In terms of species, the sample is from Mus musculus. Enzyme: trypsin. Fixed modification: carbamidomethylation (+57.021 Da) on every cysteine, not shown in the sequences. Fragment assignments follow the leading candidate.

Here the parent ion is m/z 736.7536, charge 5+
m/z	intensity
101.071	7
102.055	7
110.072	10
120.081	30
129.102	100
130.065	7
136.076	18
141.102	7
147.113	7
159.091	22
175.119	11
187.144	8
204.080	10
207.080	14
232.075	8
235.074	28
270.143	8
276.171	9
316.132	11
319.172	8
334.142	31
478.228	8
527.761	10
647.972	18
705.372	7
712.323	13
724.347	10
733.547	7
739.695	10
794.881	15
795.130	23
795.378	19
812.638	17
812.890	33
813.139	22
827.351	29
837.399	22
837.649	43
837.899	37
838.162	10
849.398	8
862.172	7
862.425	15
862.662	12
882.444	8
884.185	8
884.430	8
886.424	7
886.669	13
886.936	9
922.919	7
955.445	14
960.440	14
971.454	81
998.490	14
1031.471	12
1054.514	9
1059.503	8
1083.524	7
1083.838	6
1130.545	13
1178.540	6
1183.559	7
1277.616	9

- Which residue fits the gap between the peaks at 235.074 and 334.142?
  The distance between the peaks is 99.068, which fits the residue mass of valine (V), 99.068.

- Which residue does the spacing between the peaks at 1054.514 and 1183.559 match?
  The step is 129.045; glutamate (E) has residue mass 129.043 and matches it.

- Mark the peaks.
  175.119 = y1, 319.172 = y3, 712.323 = y6, 827.351 = y7, 955.445 = y8, 478.228 = y8++, 1054.514 = y9, 527.761 = y9++, 1183.559 = y10, 849.398 = y14++, 922.919 = y15++, 971.454 = y16++, 647.972 = y16+++, 739.695 = y18+++, 1059.503 = y26+++, 235.074 = b2, 334.142 = b3, 1277.616 = b11, 270.143 = b3-CH4SO, 316.132 = b3-H2O, 207.080 = a2, 101.071 = immonium Q, 102.055 = immonium E, 120.081 = immonium F, 136.076 = immonium Y, 159.091 = immonium W

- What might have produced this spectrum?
  M[Oxidation]SVVAPVREEYADFKPFEQAWEVKDTYEGSR - 99%

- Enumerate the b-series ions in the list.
  b2, b3 and b11.

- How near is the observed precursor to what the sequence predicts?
  The mass error is +0.4 ppm, as the calculated m/z is 736.7533.